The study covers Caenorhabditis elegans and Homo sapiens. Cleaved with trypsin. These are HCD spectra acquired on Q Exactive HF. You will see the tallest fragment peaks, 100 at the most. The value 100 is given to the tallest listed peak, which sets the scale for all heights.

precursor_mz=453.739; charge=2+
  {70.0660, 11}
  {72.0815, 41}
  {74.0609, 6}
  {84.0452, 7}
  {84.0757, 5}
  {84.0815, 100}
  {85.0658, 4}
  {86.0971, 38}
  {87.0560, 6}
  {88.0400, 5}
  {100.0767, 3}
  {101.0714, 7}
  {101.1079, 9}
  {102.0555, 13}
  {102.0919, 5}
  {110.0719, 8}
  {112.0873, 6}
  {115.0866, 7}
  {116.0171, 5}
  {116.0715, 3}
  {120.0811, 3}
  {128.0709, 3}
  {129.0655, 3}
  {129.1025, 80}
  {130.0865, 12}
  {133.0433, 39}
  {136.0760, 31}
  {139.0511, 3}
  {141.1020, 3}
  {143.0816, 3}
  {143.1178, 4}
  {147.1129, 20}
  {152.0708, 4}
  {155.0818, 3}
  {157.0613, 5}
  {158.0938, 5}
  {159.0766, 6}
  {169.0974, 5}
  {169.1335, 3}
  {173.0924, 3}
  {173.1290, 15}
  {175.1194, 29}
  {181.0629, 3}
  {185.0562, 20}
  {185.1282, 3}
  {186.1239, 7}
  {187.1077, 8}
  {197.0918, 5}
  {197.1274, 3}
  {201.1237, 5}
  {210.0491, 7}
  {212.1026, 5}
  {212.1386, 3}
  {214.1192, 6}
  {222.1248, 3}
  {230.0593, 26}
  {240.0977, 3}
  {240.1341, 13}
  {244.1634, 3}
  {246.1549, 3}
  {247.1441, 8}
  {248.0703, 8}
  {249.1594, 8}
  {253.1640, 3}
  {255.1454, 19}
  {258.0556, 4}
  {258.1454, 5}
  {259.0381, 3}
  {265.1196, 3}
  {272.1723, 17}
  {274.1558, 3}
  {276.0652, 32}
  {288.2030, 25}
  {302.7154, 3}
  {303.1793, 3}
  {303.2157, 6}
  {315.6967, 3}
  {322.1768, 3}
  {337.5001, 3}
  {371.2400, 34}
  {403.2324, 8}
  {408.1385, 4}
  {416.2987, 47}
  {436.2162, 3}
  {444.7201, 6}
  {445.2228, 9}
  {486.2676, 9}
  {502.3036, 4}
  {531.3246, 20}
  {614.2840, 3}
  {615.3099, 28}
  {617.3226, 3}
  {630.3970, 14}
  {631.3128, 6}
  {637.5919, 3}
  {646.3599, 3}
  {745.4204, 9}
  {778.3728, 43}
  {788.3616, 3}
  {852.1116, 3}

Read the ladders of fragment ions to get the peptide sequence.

Precursor record: m/z 453.739 | charge 2+ | neutral mass 905.463 Da.

The y-ion series, read from the C-terminus, with a start of 19.018 (water plus a proton):
y1 175.1194: +156.1016 = R
y2 272.1723: +97.0529 = P
y3 371.2400: +99.0677 = V
y4 486.2676: +115.0276 = D
y5 615.3099: +129.0423 = E
y6 778.3728: +163.0629 = Y
From the final y ion to the full peptide (MH+): 128.10 = K

The spectrum is assigned to KYEDVPR, calculated mass 905.461 Da.

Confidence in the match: 99%
Annotation: immonium K-NH3 84.0815, y6 778.3728, immonium V 72.0815, y3 371.2400, immonium Y 136.0760, y1 175.1194, y5 615.3099, y2-NH3 255.1454, y2 272.1723, immonium E 102.0555, immonium P 70.0660, precursor-NH3^2 445.2228, y4 486.2676, a1 101.1079, immonium E-H2O 84.0452, immonium R-NH3 112.0873, y1-NH3 158.0938, immonium D 88.0400, int. YED 408.1385, b2-H2O 274.1558